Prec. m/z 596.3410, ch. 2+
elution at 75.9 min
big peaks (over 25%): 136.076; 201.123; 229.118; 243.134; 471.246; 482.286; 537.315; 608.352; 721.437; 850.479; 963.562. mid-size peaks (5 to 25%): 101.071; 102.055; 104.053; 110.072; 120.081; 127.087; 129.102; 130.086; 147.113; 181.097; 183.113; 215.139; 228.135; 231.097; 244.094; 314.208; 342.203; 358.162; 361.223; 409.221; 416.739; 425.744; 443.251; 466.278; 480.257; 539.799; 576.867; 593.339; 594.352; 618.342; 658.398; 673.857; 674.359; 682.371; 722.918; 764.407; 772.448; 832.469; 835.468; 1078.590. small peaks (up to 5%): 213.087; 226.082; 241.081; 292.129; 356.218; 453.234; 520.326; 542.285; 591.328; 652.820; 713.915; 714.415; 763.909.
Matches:
* LDIEIAAYRK [0.99]
Calculated monoisotopic mass: 1190.6659 Da
Matched intensity: 75%
Specificity: one end was not made by the enzyme
Order taken from the database: Y8-R9
Marked peaks: 102.055 imm. E; 129.102 y1-H2O; 130.086 y1-NH3; 136.076 imm. Y; 147.113 y1; 201.123 a2; 215.139 int. IE-CO; 229.118 b2; 243.134 int. IE; 314.208 a3; 342.203 b3; 356.218 int. IEI; 358.162 int. DIE; 361.223 y6++; 416.739 y7-H2O++; 425.744 y7++; 443.251 a4; 453.234 b4-H2O; 466.278 y3; 471.246 b4; 482.286 y8++; 537.315 y4; 539.799 y9++; 591.328 y5-NH3; 608.352 y5; 721.437 y6; 832.469 y7-H2O; 850.479 y7; 963.562 y8; 1078.590 y9

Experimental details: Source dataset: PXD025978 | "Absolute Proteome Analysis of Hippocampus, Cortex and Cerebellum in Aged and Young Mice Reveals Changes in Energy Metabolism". The specimen is from Mus musculus. Conditions of this sample: strain: C57BL/10J; extract: SDS lysate, MED FASP LysC and trypsin digest. Digested with trypsin. The spectra come from Q Exactive HF, and fragmentation was by HCD.